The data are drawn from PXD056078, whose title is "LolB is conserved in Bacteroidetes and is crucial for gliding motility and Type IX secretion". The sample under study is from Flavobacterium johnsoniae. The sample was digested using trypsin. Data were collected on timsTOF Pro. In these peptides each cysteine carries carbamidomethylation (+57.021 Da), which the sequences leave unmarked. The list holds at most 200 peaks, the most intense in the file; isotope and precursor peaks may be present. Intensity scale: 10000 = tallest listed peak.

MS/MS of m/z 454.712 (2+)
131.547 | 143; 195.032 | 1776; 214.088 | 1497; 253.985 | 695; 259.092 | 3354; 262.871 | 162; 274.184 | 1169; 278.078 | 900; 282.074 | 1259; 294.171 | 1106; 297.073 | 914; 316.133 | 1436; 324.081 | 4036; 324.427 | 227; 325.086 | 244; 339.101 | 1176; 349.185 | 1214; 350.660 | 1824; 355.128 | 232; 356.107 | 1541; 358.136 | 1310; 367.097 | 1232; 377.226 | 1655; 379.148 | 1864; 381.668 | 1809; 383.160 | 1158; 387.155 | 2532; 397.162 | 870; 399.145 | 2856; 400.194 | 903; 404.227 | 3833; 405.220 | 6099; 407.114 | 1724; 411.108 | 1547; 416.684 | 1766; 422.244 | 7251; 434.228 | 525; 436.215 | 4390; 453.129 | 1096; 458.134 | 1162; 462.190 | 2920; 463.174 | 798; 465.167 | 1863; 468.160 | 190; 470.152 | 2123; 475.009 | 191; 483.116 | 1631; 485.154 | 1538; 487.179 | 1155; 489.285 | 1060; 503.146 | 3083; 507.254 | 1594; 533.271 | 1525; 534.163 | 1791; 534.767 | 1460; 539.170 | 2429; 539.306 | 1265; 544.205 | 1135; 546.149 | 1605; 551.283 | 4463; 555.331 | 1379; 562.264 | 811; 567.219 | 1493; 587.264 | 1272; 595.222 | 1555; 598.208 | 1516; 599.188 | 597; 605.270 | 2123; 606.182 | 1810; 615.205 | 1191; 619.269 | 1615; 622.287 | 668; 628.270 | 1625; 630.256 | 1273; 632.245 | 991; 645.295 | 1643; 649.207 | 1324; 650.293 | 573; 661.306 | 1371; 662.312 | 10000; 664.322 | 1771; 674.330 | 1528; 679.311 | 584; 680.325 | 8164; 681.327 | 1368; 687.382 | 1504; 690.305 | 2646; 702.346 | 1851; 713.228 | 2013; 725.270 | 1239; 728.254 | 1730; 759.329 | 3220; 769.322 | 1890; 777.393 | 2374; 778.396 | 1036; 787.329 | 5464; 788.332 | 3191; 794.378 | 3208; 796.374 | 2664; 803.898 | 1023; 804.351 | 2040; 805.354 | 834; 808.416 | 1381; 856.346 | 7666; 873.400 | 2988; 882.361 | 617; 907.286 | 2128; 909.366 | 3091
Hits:
  NNEEQFK (confidence 95%)
Modifications: none
Explained intensity: 20%
Cleavages seen: 3 of 6
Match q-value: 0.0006
Order taken from the database: Q5-K7
Ion assignments: 358.136: b3; 404.227: y3-H2O; 422.244: y3; 470.152: b4-NH3; 487.179: b4; 533.271: y4-H2O; 551.283: y4; 598.208: b5-NH3; 662.312: y5-H2O; 680.325: y5; 681.327: y5 iso1